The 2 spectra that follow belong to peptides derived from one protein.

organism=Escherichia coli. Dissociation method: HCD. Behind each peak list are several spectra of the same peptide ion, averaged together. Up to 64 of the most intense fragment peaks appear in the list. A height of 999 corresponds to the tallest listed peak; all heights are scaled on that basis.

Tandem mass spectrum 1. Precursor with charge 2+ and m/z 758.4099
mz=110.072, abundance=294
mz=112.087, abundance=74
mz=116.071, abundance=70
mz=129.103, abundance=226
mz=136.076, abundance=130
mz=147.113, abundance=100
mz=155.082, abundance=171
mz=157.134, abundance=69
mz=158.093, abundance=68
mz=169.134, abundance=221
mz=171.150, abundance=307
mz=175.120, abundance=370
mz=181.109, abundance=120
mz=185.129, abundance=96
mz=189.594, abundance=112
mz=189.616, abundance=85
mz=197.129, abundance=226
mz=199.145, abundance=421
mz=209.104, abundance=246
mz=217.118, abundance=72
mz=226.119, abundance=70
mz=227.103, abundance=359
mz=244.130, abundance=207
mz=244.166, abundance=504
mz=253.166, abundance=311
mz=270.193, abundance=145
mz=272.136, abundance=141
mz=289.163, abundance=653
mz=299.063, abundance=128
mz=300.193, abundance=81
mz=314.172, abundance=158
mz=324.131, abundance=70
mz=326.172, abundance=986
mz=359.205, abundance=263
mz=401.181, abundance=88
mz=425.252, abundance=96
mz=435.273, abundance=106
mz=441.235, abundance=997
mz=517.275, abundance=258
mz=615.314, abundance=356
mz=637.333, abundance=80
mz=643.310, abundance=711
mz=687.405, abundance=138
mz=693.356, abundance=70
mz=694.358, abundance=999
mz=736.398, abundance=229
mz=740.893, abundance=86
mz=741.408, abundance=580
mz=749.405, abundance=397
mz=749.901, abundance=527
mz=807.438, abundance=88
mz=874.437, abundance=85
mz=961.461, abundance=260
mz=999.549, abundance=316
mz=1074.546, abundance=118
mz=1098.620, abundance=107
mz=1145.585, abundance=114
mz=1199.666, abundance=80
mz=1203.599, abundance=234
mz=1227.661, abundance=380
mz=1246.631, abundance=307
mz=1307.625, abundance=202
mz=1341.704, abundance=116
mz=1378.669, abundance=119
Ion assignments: y1 175.12, y2 289.16, y4 517.28, y7 874.44, y8 961.46, y9 1074.55, y10 1145.59, y11 1246.63, b2 270.19, b9 999.55, b10 1098.62, b11 1227.66, b12 1341.70, y1-NH3 158.09, y2-NH3 272.14, y3-NH3 401.18, y12-NH3^2 693.36, b2-NH3 253.17, b4-NH3 425.25, a11 1199.67, p-H2O^2 749.41, p-NH3^2 749.90, R-NH3 immonium 112.09
Hits:
#1 LRTAISDLEVENR [0.99]

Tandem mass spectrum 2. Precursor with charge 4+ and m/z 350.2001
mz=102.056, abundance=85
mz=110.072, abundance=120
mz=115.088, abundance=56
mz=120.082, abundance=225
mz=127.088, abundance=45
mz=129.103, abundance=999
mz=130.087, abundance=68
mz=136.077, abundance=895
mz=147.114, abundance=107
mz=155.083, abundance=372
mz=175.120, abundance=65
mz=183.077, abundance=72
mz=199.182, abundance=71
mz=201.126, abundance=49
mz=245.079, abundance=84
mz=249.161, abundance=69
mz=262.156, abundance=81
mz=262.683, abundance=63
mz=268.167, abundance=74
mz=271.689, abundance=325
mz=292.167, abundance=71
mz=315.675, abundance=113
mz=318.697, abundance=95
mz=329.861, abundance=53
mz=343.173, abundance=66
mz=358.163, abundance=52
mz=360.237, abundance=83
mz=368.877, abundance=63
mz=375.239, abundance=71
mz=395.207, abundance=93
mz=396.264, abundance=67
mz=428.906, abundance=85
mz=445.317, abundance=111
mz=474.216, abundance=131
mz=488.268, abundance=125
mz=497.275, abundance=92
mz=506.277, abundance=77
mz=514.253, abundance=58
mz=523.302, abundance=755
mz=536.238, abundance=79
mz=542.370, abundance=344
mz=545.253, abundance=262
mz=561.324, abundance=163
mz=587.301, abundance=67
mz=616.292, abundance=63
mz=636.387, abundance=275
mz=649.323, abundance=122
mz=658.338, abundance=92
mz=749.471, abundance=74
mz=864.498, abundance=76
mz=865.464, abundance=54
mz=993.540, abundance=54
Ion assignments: y1 147.11, y3 360.24, y4 523.30, y4^2 262.16, y5 636.39, y5^2 318.70, y6 749.47, y6^2 375.24, y7 864.50, y8 993.54, y8^2 497.28, y9^2 561.32, y10^3 428.91, b5 649.32, y1-H2O 129.10, y1-NH3 130.09, y4-NH3 506.28, y8-H2O^2 488.27, a2 249.16, int(ED) 245.08, int(YK) 292.17, int(EDL) 358.16, int(YKED) 536.24, E immonium 102.06, Y immonium 136.08
Hits:
#1 LYKEDLIYRGK [0.99]

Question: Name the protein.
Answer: Valine--tRNA ligase (valS, P07118).

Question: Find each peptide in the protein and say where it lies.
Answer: LYKEDLIYRGK (160-170), LRTAISDLEVENR (179-191).

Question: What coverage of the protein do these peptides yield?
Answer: 24 of 951 residues covered (3%).